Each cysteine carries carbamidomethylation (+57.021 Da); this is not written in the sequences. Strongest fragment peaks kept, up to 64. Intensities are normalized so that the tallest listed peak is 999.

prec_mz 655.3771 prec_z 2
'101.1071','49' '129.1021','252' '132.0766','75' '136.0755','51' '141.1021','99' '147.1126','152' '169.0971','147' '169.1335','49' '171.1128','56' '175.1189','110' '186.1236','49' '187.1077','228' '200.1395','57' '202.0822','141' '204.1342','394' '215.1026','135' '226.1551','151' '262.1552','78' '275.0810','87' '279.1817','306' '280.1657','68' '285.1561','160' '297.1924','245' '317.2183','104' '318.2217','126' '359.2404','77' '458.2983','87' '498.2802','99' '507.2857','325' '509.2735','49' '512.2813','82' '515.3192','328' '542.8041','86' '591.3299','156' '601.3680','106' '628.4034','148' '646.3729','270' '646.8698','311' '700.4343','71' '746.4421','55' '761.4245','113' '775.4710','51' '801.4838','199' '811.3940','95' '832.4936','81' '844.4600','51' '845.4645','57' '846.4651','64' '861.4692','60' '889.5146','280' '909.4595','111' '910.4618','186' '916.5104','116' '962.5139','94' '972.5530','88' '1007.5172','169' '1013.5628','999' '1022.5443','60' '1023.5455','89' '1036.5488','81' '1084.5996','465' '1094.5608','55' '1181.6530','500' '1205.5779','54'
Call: KPAPDTVIEALR
Match probability: 99%
Modified residues: none; Elemental formula: C58H100N16O18; Precursor mass error: -0.4 ppm; Share of listed intensity explained: 52%; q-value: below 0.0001; Order not shown by the fragments: I8-E9
Peak annotations:
175.1189,y1
359.2404,y3
601.3680,y5
700.4343,y6
801.4838,y7
916.5104,y8
1013.5628,y9
507.2857,y9^2+
1084.5996,y10
542.8041,y10^2+
1181.6530,y11
591.3299,y11^2+
226.1551,b2
297.1924,b3
509.2735,b5
1022.5443,b10
498.2802,y9-H2O^2+
279.1817,b3-H2O
280.1657,b3-NH3
101.1071,a1
646.3729,precursor-H2O^2+
646.8698,precursor-NH3^2+
141.1021,PA-CO internal
169.0971,PA internal

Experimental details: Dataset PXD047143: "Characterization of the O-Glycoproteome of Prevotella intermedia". Sampled organism(s): Prevotella intermedia ATCC 25611 = DSM 20706. The digesting enzyme was trypsin. Acquired on Orbitrap Fusion Lumos.